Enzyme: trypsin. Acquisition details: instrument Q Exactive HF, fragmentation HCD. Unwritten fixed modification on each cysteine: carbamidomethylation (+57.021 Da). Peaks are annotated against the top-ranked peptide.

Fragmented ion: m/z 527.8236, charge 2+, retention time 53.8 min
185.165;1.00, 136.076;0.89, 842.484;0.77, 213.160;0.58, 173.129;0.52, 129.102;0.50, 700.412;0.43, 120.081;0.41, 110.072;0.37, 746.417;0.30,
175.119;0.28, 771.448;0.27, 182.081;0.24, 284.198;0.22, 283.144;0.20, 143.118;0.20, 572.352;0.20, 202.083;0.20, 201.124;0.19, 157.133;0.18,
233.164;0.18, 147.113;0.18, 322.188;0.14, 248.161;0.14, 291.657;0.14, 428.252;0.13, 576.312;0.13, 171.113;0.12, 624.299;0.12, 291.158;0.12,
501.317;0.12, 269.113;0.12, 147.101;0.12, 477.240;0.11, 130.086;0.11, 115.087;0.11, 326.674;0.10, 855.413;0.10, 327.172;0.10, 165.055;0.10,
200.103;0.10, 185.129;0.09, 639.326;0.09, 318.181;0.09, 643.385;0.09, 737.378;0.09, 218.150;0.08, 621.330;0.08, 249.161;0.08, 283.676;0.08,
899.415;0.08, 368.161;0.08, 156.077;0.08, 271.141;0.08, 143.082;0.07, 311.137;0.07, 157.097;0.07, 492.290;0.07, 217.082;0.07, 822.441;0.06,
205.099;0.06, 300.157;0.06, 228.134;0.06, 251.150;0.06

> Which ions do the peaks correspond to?
175.119 [y1], 501.317 [y5], 572.352 [y6], 643.385 [y7], 700.412 [y8], 771.448 [y9], 842.484 [y10], 213.160 [b2], 284.198 [b3], 185.165 [a2], 200.103 [AAG internal], 271.141 [AAGA internal]

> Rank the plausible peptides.
  LVAAGAAALAAR | very high, 99%

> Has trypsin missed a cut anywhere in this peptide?
Zero missed sites.